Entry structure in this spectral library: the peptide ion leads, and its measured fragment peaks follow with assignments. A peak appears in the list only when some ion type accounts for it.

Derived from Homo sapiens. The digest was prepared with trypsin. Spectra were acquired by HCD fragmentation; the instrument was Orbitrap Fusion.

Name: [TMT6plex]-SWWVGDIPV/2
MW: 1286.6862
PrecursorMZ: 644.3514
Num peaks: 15
215.139 777 y2
230.170 38 tag ion
272.124 21 int(VGD)
317.202 43 b1
475.287 19 a2
503.282 89 b2
661.367 41 a3
689.361 206 b3
760.436 19 a4
788.430 94 b4
845.452 34 b5
942.469 11 b6-H2O
960.478 999 b6
1045.567 49 a7
1073.561 109 b7
Est. probability: 0.99